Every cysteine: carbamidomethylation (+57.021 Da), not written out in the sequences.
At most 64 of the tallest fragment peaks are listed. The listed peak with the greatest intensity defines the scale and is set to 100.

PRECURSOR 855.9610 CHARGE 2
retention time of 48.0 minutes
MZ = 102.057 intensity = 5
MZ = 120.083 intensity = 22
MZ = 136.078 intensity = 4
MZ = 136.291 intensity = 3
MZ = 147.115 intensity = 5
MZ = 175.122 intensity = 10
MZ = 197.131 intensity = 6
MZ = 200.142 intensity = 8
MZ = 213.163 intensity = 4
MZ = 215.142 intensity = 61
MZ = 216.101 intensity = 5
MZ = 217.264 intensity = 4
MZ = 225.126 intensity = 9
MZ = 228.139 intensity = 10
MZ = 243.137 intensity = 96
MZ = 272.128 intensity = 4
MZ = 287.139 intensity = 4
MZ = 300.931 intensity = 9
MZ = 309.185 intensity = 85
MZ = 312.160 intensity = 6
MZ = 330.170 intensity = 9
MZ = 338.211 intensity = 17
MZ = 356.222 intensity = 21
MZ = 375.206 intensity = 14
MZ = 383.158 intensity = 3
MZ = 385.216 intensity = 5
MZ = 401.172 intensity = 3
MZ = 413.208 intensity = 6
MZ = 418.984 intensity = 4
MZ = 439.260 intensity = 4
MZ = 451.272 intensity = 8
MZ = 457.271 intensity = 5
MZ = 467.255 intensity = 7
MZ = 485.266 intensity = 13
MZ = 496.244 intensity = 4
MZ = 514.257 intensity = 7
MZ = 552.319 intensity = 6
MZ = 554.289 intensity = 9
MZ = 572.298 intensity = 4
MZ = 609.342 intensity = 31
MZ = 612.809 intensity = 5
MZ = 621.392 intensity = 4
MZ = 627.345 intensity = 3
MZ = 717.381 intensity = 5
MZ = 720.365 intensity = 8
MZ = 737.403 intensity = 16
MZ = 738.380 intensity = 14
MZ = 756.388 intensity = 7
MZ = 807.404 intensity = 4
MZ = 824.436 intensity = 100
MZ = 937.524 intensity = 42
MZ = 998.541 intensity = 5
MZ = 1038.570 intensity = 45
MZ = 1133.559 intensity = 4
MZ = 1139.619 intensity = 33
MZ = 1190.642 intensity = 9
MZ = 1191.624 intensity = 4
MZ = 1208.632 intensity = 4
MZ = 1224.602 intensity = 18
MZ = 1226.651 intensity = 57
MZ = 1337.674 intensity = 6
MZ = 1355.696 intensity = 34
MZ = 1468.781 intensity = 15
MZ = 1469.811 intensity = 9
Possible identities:
* EILESTTISQGTLYR	0.99
Chemical formula: C74H123N19O27
Calculated monoisotopic mass: 1709.8836 Da
Precursor mass error: +13.9 ppm
Explained intensity: 70%
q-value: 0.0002
From protein: Resolvase (CKN69_13260, A0A2R8A4U3)
Stretches of unproven order: E1-I2, L13-Y14
Annotation:
mz,ion
102.06,a1
136.08,immonium Y
175.12,y1
215.14,a2
216.10,int SQ
225.13,b2-H2O
243.14,b2
287.14,int QGT
312.16,int LES-H2O
330.17,int LES
338.21,b3-H2O
356.22,b3
451.27,y3
457.27,a4
467.26,b4-H2O
485.27,b4
552.32,y4
554.29,b5-H2O
572.30,b5
609.34,y5
737.40,y6
756.39,b7-H2O
807.40,y7-NH3
824.44,y7
937.52,y8
1038.57,y9
1139.62,y10
1208.63,y11-H2O
1226.65,y11
1337.67,y12-H2O
1355.70,y12
1468.78,y13

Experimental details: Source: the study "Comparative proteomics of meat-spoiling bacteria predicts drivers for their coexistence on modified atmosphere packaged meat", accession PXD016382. Enzyme: trypsin. Instrument: Q Exactive HF-X (fragmentation by HCD).